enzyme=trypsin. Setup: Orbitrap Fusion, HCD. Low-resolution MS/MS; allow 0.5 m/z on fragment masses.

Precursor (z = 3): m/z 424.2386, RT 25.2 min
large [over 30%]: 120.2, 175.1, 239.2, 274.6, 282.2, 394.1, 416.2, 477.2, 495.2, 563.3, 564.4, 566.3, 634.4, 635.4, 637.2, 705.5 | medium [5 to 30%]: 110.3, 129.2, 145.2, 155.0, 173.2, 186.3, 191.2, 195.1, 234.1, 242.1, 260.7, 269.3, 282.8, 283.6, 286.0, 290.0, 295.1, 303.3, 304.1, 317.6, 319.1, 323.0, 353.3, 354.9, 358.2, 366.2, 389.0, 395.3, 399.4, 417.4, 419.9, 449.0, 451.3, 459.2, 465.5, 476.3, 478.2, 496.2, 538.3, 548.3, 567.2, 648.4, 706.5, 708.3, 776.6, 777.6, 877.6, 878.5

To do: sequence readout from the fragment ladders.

Precursor neutral mass is 1269.694 Da (m/z 424.2386, charge state 3+).

The y ladder begins at 19.018 (water plus a proton) and is read from the C-terminus:
y1 175.1: +156.1 = R
y2 303.3: +128.2 = K/Q
y3 416.2: +112.9 = L/I
y4 563.3: +147.1 = F
y5 634.4: +71.1 = A
y6 705.5: +71.1 = A
y8 877.6: +172.1 = a mass that would fit A + T, or D + G
Gap between the last y ion and the whole peptide (MH+): 393.1 = a stretch of undetermined residues

b ladder, starting at 1.007 for a proton, read from the N-terminus:
b2 195.1: +194.1 = a mass that would fit G + H, or P + P
b ion 394.1: +199.0 = a mass that would fit A + K/Q
b ion 495.2: +101.1 = T
b ion 566.3: +71.1 = A
b ion 637.2: +70.9 = A
b ion 708.3: +71.1 = A

Partial sequence: (194.1 Da)(199.0 Da)TAAAFL(K/Q)R. Leu and Ile weigh the same, so both are written L.

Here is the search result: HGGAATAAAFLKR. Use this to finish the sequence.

The gap of 194.1 is HG, calculated 194.080.
The gap of 199.0 is GAA, calculated 199.096.
Peptide mass: 1269.694 Da (calculated).

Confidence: 99%
Ions assigned: imm F (120.2), y1 (175.1), b2 (195.1), b6-H2O²⁺ (239.2), b7-H2O²⁺ (274.6), y4²⁺ (282.2), b7²⁺ (283.6), a4 (295.1), y2 (303.3), b8²⁺ (319.1), y6²⁺ (353.3), b9²⁺ (354.9), a5 or b12³⁺ (366.2), y7²⁺ (389.0), b5 (394.1), b5 M+1 (395.3), y3 (416.2), b6 (495.2), b6 M+1 (496.2), b7-H2O (548.3), y4 (563.3), y4 M+1 (564.4), b7 (566.3), b7 M+1 (567.2), y5 (634.4), y5 M+1 (635.4), b8 (637.2), y6 (705.5), y6 M+1 (706.5), b9 (708.3), y8 (877.6)